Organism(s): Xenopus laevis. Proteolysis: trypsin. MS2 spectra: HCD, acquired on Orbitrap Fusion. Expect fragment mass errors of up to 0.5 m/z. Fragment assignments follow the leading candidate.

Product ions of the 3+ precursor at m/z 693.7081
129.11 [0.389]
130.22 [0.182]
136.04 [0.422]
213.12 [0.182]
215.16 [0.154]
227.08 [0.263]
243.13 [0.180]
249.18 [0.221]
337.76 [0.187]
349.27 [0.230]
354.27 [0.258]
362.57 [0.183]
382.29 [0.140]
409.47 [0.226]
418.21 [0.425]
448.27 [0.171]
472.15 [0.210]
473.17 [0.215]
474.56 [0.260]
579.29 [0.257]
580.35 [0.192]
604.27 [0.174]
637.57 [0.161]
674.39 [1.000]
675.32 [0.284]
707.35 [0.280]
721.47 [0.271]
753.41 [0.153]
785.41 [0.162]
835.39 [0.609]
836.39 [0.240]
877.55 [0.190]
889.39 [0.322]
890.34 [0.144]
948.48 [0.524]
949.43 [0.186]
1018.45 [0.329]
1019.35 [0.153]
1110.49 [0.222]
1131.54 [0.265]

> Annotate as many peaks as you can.
y3 = 349.27, y4 = 448.27, y6 = 674.39, y6(2+) = 337.76, y8 = 889.39, y9 = 1018.45, y10 = 1131.54, b6 = 579.29, b7 = 707.35, b7(2+) = 354.27, b8 = 835.39, b8(2+) = 418.21, b9(2+) = 474.56, y1-18 = 129.11, y7-17 = 785.41, b9 or y17(2+) = 948.48, y6 iso1 = 675.32, b8 iso1 = 836.39, y8 iso1 = 890.34, y9 iso1 = 1019.35

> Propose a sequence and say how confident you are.
  ALHSAVQQLLESQPEVTTK (99%)

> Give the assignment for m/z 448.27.
The peak at m/z 448.27 is y4: the last 4 residues (VTTK), charge 1+.

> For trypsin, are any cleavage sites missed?
Missed cleavages: none.

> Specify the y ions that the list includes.
y3, y4, y6, y8, y9 and y10.

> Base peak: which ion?
m/z 674.39 = y6; the last 6 residues (PEVTTK), charge 1+.